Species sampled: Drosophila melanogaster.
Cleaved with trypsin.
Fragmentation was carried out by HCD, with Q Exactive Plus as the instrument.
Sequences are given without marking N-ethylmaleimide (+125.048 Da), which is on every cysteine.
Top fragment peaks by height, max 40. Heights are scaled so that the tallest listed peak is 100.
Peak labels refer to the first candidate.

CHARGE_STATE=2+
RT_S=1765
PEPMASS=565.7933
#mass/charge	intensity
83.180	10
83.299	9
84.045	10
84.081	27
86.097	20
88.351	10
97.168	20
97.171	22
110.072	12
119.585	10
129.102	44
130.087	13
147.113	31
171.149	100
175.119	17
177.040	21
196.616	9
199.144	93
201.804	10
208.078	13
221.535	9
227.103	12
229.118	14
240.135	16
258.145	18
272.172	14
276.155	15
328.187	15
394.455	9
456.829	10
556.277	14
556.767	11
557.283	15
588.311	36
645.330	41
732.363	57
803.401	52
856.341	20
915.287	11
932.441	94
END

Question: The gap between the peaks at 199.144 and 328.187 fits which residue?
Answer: The spacing of 129.043 matches glutamate (E), whose residue mass is 129.043.

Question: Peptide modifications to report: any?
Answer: No, none.

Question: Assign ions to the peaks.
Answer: 171.149 [a2+], 932.441 [y9+], 199.144 [b2+], 732.363 [y7+], 803.401 [y8+], 645.330 [y6+], 588.311 [y5+], 175.119 [y1+], 328.187 [b3+], 557.283 [p-NH3++], 229.118 [VE internal], 84.045 [imm. E-H2O]

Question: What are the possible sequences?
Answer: VVEASGPTNTR (confident)

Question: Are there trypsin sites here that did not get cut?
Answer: There are none.

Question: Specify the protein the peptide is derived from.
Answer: Ribonuclease 3 (drosha, Q7KNF1), residues 1152 to 1162.

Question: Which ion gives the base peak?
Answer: m/z 171.149 is labelled a2+, which refers to the first 2 residues (VV), charge 1+, minus CO.

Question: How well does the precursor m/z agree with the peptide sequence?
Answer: The theoretical m/z is 565.7937, which gives an error of -0.6 ppm.